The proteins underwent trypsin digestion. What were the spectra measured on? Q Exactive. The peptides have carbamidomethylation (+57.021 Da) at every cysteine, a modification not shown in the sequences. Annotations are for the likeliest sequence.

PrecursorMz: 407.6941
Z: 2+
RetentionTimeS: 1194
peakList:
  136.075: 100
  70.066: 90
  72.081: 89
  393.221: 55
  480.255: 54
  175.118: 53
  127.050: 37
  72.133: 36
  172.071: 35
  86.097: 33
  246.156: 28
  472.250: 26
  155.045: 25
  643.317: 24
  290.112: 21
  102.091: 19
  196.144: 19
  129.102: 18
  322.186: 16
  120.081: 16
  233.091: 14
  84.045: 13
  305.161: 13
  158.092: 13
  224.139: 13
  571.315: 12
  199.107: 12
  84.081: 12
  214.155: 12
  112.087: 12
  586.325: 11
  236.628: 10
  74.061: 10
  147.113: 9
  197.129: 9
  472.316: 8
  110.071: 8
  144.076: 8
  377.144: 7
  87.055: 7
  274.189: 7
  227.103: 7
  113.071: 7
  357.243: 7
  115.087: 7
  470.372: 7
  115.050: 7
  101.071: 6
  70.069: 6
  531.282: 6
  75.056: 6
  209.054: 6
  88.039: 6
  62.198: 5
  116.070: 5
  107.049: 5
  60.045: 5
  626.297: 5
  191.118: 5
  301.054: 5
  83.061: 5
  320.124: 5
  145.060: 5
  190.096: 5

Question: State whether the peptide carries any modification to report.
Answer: No reportable modification.

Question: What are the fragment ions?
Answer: immonium S = 60.05; immonium N = 87.06; immonium R-NH3 = 112.09; immonium F = 120.08; immonium Y = 136.08; a2 = 144.08; b2-NH3 = 155.05; y1-NH3 = 158.09; b2 = 172.07; y1 = 175.12; y2-NH3 = 305.16; y2 = 322.19; y3 = 393.22; y4 = 480.26; y5 = 643.32

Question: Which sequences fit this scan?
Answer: GNYSAFR - very strong, 99%

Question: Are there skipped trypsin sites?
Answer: Zero missed sites.

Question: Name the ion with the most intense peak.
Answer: The identity of the m/z 136.075 peak is immonium Y: the immonium ion of tyrosine.

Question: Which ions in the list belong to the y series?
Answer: y1, y2, y3, y4 and y5.

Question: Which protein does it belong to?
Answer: Putative ABC-type transport system, ATPase component (NITMOv2_4056, A0A0K2GHL6), residues 195 to 201.